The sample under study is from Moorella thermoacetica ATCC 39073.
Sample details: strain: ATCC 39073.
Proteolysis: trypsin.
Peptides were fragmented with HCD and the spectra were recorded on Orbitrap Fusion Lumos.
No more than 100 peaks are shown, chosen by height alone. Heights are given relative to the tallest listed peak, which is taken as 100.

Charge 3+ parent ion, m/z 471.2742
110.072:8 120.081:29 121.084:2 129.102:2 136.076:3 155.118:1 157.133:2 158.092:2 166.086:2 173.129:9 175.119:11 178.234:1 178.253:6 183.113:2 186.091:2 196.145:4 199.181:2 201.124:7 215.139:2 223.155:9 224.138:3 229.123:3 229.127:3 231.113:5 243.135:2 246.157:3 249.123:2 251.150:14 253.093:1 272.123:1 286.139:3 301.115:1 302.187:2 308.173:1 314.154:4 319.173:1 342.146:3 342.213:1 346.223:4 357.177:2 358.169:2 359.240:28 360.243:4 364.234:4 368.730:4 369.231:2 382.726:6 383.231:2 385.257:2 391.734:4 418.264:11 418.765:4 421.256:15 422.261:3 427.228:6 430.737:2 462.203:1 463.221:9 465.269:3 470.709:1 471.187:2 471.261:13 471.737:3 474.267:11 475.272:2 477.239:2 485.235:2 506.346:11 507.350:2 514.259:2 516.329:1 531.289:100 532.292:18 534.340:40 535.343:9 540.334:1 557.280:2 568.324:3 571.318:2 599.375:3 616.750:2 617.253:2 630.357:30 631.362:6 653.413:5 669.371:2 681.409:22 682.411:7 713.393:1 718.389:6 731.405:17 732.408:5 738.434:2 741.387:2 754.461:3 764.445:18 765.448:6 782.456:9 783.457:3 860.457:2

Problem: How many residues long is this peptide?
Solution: Number of residues: 13.

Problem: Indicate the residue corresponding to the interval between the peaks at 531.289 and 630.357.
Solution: Observed 99.068, residue mass 99.068, matched to valine (V).

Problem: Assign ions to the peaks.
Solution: y1 +R = 175.119, y2 +A = 246.157, y3 +L = 359.240, y4 +D = 474.267, y5 +G = 531.289, y6 +V = 630.357, y7 +T = 731.405, b2 +HL = 251.150, b3 +L = 364.234, b4 +G = 421.256, b5 +L = 534.340, b6 +F = 681.409, b7 +T = 782.456, b7++ = 391.734, y1-NH3 = 158.092, y2-NH3 = 229.127, y3-NH3 = 342.213, y4-NH3++ = 229.123, y5-NH3 = 514.259, y7-H2O = 713.393, y8-H2O = 860.457, y8-H2O++ = 430.737, b3-H2O = 346.223, b5-H2O = 516.329, b7-H2O = 764.445, b7-H2O++ = 382.726, a2 = 223.155, a5 = 506.346, a6 = 653.413, a7 = 754.461, parent-H2O+++ = 465.269, TV-CO internal = 173.129, TV-H2O internal = 183.113, TV internal = 201.124, FT-H2O internal = 231.113, FT internal = 249.123, VGD internal = 272.123, GDL internal = 286.139, GDLA internal = 357.177, imm H = 110.072, imm F = 120.081, imm F M+1 = 121.084, y3 M+1 = 360.243, b7-H2O++ M+1 = 383.231, b4 M+1 = 422.261, y4 M+1 = 475.272, a5 M+1 = 507.350, y5 M+1 = 532.292, b5 M+1 = 535.343, y6 M+1 = 631.362, b6 M+1 = 682.411, y7 M+1 = 732.408, b7-H2O M+1 = 765.448, b7 M+1 = 783.457

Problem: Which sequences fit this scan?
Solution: HLLGLFTVGDLAR
Posterior probability: 0.99

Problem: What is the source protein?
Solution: inorganic diphosphatase (Moth_2414, Q2RFU3), residues 110 to 122 (other genes whose proteins hold it: 1).

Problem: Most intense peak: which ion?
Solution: The peak at m/z 531.289 is assigned to y5, which represents the last 5 residues (GDLAR), charge 1+.

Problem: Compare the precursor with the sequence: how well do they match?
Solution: m/z (calc) = 471.2734; error = +1.7 ppm.